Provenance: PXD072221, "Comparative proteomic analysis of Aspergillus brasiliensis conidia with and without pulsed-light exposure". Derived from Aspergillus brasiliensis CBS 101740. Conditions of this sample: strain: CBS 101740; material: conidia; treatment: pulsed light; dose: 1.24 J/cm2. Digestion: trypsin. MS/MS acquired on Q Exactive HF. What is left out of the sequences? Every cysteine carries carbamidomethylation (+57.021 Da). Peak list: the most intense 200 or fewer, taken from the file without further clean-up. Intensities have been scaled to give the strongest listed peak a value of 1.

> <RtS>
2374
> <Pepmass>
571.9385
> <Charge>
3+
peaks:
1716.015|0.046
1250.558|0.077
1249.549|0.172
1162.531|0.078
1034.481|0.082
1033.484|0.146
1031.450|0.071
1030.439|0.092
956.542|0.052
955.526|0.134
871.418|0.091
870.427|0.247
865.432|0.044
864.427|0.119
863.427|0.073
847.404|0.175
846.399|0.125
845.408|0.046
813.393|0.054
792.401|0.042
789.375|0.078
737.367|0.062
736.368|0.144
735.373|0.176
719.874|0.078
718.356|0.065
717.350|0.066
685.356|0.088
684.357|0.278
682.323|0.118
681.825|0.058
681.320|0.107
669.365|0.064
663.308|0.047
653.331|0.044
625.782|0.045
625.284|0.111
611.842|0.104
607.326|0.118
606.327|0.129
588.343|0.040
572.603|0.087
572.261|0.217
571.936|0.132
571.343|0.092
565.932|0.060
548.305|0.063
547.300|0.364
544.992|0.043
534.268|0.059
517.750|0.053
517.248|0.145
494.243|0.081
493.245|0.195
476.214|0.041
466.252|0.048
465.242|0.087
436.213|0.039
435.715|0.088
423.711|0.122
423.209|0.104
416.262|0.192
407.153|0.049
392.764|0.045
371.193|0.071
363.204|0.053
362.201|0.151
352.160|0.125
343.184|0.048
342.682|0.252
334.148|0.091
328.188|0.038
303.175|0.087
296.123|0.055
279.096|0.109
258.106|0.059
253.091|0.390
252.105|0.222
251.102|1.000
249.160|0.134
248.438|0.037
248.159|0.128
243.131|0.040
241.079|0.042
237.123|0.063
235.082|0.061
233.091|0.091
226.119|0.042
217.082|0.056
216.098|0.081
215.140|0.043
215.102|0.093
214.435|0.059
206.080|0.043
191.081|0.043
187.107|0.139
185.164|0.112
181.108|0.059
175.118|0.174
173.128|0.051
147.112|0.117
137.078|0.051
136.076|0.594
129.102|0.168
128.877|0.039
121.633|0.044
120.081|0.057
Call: HDVLSEYGEHMIQR [very high, 99%]
Modifications: none
Calculated monoisotopic mass: 1712.7941 Da
Precursor mass error: -0.2 ppm
Bond coverage: 12 of 13
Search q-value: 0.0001
Protein match: linoleate 8R-lipoxygenase (ASPBRDRAFT_127895, A0A1L9UH05)
Measured neutral mass: 1712.794 Da
Assigned peaks:
136.076: Y immonium
137.078: Y immonium iso1
175.118: y1
187.107: int(DV-28)
215.102: int(DV)
217.082: int(SE)
235.082: b2-18
253.091: b2
303.175: y2
328.188: int(DVL)
334.148: b3-18
342.682: y5^2
343.184: y5^2 iso1
352.160: b3
416.262: y3
435.715: y7^2
436.213: y7^2 iso1
465.242: b4
517.248: y8^2
517.750: y8^2 iso1
534.268: b5-18
547.300: y4
548.305: y4 iso1
565.932: p-18^3
571.936: p^3
625.284: y10^2
625.782: y10^2 iso1
663.308: b6-18
681.320: b6
684.357: y5
685.356: y5 iso1
813.393: y6
870.427: y7
1030.439: b9
1031.450: b9 iso1
1033.484: y8
1034.481: y8 iso1
1162.531: y9
1249.549: y10
1250.558: y10 iso1
Probable co-eluting peptide: DYQELMNTK/2 at m/z 571.26, with y1 147.112, y2 248.159, b2 279.096, y3 362.201, b3 407.153, y4 493.245, y5 606.327, y7 863.427